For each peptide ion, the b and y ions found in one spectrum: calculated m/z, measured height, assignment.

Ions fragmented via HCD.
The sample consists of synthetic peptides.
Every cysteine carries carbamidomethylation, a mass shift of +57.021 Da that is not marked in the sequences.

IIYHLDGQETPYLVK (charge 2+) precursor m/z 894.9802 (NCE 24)
(147.113;0.17) <y1>
(227.175;0.09) <b2>
(246.181;0.14) <y2>
(527.298;0.31) <b4>
(619.381;0.30) <y5>
(640.382;0.30) <b5>
(700.364;0.45) <y12++>
(715.851;0.09) <b12++>
(720.429;0.16) <y6>
(755.409;0.21) <b6>
(772.393;0.16) <b13++>
(781.896;1.00) <y13++>
(838.438;0.10) <y14++>
(849.472;0.08) <y7>
(940.489;0.11) <b8>
(977.530;0.08) <y8>
(1034.552;0.26) <y9>
(1149.579;0.38) <y10>
(1170.579;0.23) <b10>
(1262.663;0.38) <y11>
(1430.695;0.09) <b12>
(1543.779;0.12) <b13>
(1642.848;0.11) <b14>

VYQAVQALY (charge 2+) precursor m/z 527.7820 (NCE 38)
(182.081;1.00) <y1>
(263.139;0.11) <b2>
(295.165;0.17) <y2>
(391.198;0.25) <b3>
(462.235;0.42) <b4>
(561.303;0.23) <b5>
(689.362;0.10) <b6>
(760.399;0.13) <b7>
(873.483;0.02) <b8>

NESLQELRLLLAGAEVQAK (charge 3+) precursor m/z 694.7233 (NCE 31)
(147.113;0.36) <y1>
(218.150;0.16) <y2>
(244.093;0.59) <b2>
(331.125;0.28) <b3>
(346.208;0.20) <y3>
(445.277;0.17) <y4>
(485.751;0.90) <b8++>
(542.293;0.70) <b9++>
(574.320;0.13) <y5>
(598.835;0.17) <b10++>
(634.888;0.19) <y12++>
(645.357;0.17) <y6>
(691.430;0.23) <y13++>
(702.378;0.99) <y7>
(755.951;0.35) <y14++>
(773.415;0.99) <y8>
(819.981;0.70) <y15++>
(876.523;0.51) <y16++>
(886.499;0.61) <y9>
(920.039;1.00) <y17++>
(970.495;0.12) <b8>
(1083.579;0.32) <b9>
(1196.663;0.19) <b10>

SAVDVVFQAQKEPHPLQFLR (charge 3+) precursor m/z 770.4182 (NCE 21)
(159.076;0.15) <b2>
(175.119;0.08) <y1>
(258.145;0.11) <b3>
(373.172;0.24) <b4>
(387.237;0.05) <y6++>
(455.767;0.05) <y7++>
(472.240;0.31) <b5>
(504.293;1.00) <y8++>
(568.814;0.18) <y9++>
(571.309;0.17) <b6>
(587.317;0.02) <b11++>
(632.862;0.08) <y10++>
(651.838;0.06) <b12++>
(696.891;0.11) <y11++>
(700.364;0.03) <b13++>
(732.410;0.20) <y12++>
(768.894;0.63) <b14++>
(773.467;0.47) <y6>
(796.439;0.20) <y13++>
(846.436;0.04) <b8>
(869.973;0.63) <y14++>
(873.962;0.03) <b16++>
(910.526;0.03) <y7>
(917.473;0.05) <b9>
(919.507;0.52) <y15++>
(969.041;0.12) <y16++>
(1007.578;0.09) <y8>
(1011.526;0.03) <b18++>
(1026.555;0.34) <y17++>
(1045.531;0.05) <b10>
(1068.068;0.05) <b19++>
(1076.089;0.05) <y18++>
(1173.626;0.06) <b11>
(1302.669;0.23) <b12>
(1536.781;0.02) <b14>

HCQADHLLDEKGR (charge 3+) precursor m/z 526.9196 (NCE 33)
(175.119;0.09) <y1>
(232.140;0.05) <y2>
(245.143;0.02) <y4++>
(298.097;0.19) <b2>
(302.656;0.03) <y5++>
(359.198;0.08) <y6++>
(360.235;0.15) <y3>
(375.143;1.00) <b6++>
(415.740;0.07) <y7++>
(426.155;0.02) <b3>
(431.685;0.29) <b7++>
(484.270;0.17) <y8++>
(488.227;0.07) <b8++>
(489.278;0.30) <y4>
(497.193;0.03) <b4>
(541.783;0.02) <y9++>
(545.740;0.09) <b9++>
(577.302;0.04) <y10++>
(604.305;0.52) <y5>
(610.262;0.02) <b10++>
(612.219;0.50) <b5>
(641.331;0.06) <y11++>
(717.389;0.87) <y6>
(721.346;0.36) <y12++>
(749.278;0.32) <b6>
(830.473;0.28) <y7>
(862.362;0.03) <b7>
(967.532;0.04) <y8>
(1082.559;0.04) <y9>
(1153.596;0.02) <y10>

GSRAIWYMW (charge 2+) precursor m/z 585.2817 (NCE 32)
(205.097;0.72) <y1>
(301.162;0.03) <b3>
(336.138;0.28) <y2>
(336.185;0.02) <b6++>
(372.199;0.04) <b4>
(417.716;0.03) <b7++>
(485.283;0.19) <b5>
(671.362;0.42) <b6>
(834.426;1.00) <b7>
(965.466;0.71) <b8>

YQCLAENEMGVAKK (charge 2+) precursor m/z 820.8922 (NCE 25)
(147.113;0.12) <y1>
(275.208;0.12) <y2>
(292.129;0.76) <b2>
(346.245;0.31) <y3>
(445.313;0.03) <y4>
(452.160;0.54) <b3>
(502.335;0.14) <y5>
(565.244;0.18) <b4>
(633.375;0.16) <y6>
(636.281;0.14) <b5>
(675.331;1.00) <y12++>
(739.361;0.22) <y13++>
(762.418;0.09) <y7>
(765.324;0.11) <b6>
(876.461;0.35) <y8>
(1005.503;0.47) <y9>
(1076.541;0.79) <y10>
(1189.625;0.41) <y11>
(1295.539;0.10) <b11>
(1349.655;0.75) <y12>
(1366.577;0.08) <b12>

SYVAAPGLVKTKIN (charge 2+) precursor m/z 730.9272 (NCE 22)
(133.061;0.05) <y1>
(246.145;0.06) <y2>
(251.103;0.14) <b2>
(350.171;0.17) <b3>
(421.208;0.25) <b4>
(485.308;0.15) <y9++>
(492.245;0.44) <b5>
(520.827;0.08) <y10++>
(556.345;0.21) <y11++>
(605.880;0.23) <y12++>
(608.358;0.13) <b12++>
(664.900;0.53) <b13++>
(702.451;0.06) <y6>
(858.472;0.05) <b9>
(872.556;0.04) <y8>
(969.609;1.00) <y9>
(1040.646;0.14) <y10>
(1111.683;0.14) <y11>

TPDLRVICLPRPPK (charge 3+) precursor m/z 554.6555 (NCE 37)
(147.113;0.13) <y1>
(171.113;0.17) <y3++>
(199.108;0.08) <b2>
(244.166;0.09) <y2>
(292.164;0.04) <b5++>
(297.690;0.09) <y5++>
(314.135;0.04) <b3>
(341.218;0.25) <y3>
(341.698;0.03) <b6++>
(398.240;0.03) <b7++>
(478.255;0.02) <b8++>
(497.319;0.05) <y4>
(583.320;0.04) <b5>
(583.324;0.04) <b10++>
(594.372;1.00) <y5>
(618.374;0.06) <y10++>
(661.374;0.05) <b11++>
(674.916;0.92) <y11++>
(682.388;0.05) <b6>
(707.456;0.13) <y6>
(709.900;0.01) <b12++>
(732.429;0.65) <y12++>
(780.956;0.36) <y13++>
(795.472;0.06) <b7>
(867.487;0.18) <y7>
(955.503;0.04) <b8>
(980.571;0.07) <y8>
(1079.639;0.05) <y9>

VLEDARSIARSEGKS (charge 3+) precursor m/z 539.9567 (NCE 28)
(106.050;0.07) <y1>
(213.160;0.21) <b2>
(234.145;0.01) <y2>
(291.166;0.04) <y3>
(342.202;0.01) <b3>
(367.693;0.01) <y7++>
(386.203;0.01) <b7++>
(442.745;0.01) <b8++>
(457.229;0.01) <b4>
(545.802;0.01) <y10++>
(556.315;0.01) <b10++>
(581.320;0.22) <y11++>
(599.831;0.01) <b11++>
(638.834;0.12) <y12++>
(664.352;0.10) <b12++>
(692.863;0.05) <b13++>
(703.355;1.00) <y13++>
(734.379;0.01) <y7>
(756.910;0.26) <b14++>
(759.897;0.60) <y14++>
(934.495;0.01) <y9>

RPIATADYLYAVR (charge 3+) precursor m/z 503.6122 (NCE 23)
(175.119;0.03) <y1>
(254.161;0.01) <b2>
(254.648;0.09) <y4++>
(270.169;0.01) <b5++>
(274.187;0.06) <y2>
(305.687;0.02) <b6++>
(311.190;0.08) <y5++>
(345.224;0.23) <y3>
(363.201;0.09) <b7++>
(367.245;0.02) <b3>
(392.721;0.04) <y6++>
(438.282;0.04) <b4>
(444.732;0.16) <b8++>
(450.235;0.01) <y7++>
(485.753;0.01) <y8++>
(501.274;0.11) <b9++>
(508.288;1.00) <y4>
(539.330;0.05) <b5>
(582.806;0.02) <b10++>
(610.367;0.07) <b6>
(618.325;0.02) <b11++>
(621.372;0.28) <y5>
(725.394;0.40) <b7>
(784.435;0.07) <y6>
(888.457;0.49) <b8>
(899.462;0.05) <y7>
(970.499;0.01) <y8>
(1001.541;0.13) <b9>

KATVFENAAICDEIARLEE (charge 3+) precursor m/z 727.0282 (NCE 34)
(148.060;0.52) <y1>
(200.139;0.08) <b2>
(301.187;0.07) <b3>
(338.687;0.03) <b6++>
(365.708;0.02) <y6++>
(390.187;0.05) <y3>
(395.708;0.19) <b7++>
(400.255;0.18) <b4>
(431.227;0.31) <b8++>
(466.745;0.07) <b9++>
(523.287;0.01) <b10++>
(546.288;0.44) <y4>
(547.324;0.14) <b5>
(567.758;0.07) <y9++>
(603.303;0.02) <b11++>
(617.325;1.00) <y5>
(624.300;0.01) <y10++>
(660.816;0.02) <b12++>
(676.366;0.18) <b6>
(730.409;0.58) <y6>
(790.409;0.33) <b7>
(859.452;0.47) <y7>
(861.446;0.55) <b8>
(895.449;0.15) <b16++>
(932.484;0.95) <b9>
(951.991;0.04) <b17++>
(974.479;0.64) <y8>
(1016.512;0.05) <b18++>
(1045.568;0.32) <b10>
(1134.510;0.73) <y9>
(1247.594;0.14) <y10>
(1318.631;0.03) <y11>
(1320.625;0.02) <b12>

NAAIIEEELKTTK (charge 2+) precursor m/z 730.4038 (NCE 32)
(147.113;0.07) <y1>
(186.087;0.67) <b2>
(248.160;0.04) <y2>
(257.124;1.00) <b3>
(349.208;0.11) <y3>
(370.208;0.33) <b4>
(477.303;0.12) <y4>
(483.293;0.05) <b5>
(545.803;0.08) <y9++>
(590.387;0.10) <y5>
(602.345;0.08) <y10++>
(637.864;0.15) <y11++>
(673.382;0.04) <y12++>
(719.430;0.08) <y6>
(848.472;0.21) <y7>
(870.420;0.02) <b8>
(977.515;0.55) <y8>
(1090.599;0.85) <y9>
(1203.683;0.34) <y10>
(1274.720;0.17) <y11>